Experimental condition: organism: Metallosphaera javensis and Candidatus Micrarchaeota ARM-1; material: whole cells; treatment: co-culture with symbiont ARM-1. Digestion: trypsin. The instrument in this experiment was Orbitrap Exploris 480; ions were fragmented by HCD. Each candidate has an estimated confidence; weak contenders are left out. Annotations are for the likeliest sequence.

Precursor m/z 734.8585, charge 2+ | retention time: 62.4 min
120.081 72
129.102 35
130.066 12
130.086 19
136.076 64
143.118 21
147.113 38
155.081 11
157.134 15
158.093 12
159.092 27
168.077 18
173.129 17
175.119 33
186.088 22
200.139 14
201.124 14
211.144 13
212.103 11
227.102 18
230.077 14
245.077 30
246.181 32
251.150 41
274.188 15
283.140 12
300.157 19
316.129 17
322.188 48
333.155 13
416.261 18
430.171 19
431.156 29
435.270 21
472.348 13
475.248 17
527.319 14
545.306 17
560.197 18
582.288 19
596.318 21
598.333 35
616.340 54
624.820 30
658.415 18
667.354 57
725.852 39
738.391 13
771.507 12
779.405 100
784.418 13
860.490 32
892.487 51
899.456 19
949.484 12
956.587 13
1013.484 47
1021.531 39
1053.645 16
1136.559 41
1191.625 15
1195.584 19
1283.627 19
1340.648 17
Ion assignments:
* 779.41 = y6
* 120.08 = imm(F)
* 136.08 = imm(Y)
* 616.34 = y5
* 892.49 = y7
* 1136.56 = y9
* 1021.53 = y8
* 725.85 = parent-H2O^2
* 598.33 = y5-H2O
* 175.12 = y1
* 245.08 = int. DE
* 431.16 = b4-NH3
* 186.09 = b2
* 1283.63 = y10
* 430.17 = b4-H2O
* 560.20 = b5-NH3
* 416.26 = y3
* 168.08 = b2-H2O
* 545.31 = y4
* 316.13 = b3-NH3
* 1340.65 = y11
* 333.16 = b3
* 158.09 = a2
Peptide candidates:
  QGFDELYAELQR (99%)
Modified residues: none
Calculated mass: 1467.6994 Da
Matched intensity: 47%
Backbone bonds with an ion: 10 of 11
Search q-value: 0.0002
Measured neutral mass: 1467.702 Da
Order not fixed by the main ion series: L10-Q11